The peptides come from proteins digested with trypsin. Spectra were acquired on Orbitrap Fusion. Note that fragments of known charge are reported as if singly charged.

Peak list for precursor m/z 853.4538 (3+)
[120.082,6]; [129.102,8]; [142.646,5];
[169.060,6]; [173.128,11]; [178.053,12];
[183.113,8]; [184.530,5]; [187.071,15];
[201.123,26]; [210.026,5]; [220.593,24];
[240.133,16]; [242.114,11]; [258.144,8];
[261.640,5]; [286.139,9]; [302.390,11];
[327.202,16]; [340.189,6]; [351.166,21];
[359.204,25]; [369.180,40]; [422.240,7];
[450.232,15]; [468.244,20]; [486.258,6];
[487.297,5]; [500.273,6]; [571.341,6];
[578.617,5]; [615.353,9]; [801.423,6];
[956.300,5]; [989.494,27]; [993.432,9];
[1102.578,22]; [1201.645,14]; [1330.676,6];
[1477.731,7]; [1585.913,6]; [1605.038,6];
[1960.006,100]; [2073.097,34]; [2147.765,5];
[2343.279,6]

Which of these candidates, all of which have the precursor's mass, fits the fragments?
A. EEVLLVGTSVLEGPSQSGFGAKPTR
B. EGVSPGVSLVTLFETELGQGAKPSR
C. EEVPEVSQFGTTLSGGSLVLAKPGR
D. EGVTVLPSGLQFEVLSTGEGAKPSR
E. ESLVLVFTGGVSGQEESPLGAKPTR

D, sequence EGVTVLPSGLQFEVLSTGEGAKPSR. Per candidate, the matched b and y ions number 0 for A, 5 for B, 1 for C, 13 for D and 0 for E.

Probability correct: 99%
Peak annotations: immonium F = 120.082 | b2-H2O = 169.060 | internal-VT-CO = 173.128 | internal-VT-H2O = 183.113 | b2 = 187.071 | internal-VT = 201.123 | internal-PSG = 242.114 | a3 = 258.144 | b3 = 286.139 | y3 = 359.204 | b4-H2O = 369.180 | b5-H2O = 468.244 | b5 = 486.258 | y4 = 487.297 | y6 = 615.353 | y8 = 801.423 | y10 = 989.494 | y11 = 1102.578 | y12 = 1201.645 | y13 = 1330.676 | y19 = 1960.006 | y20 = 2073.097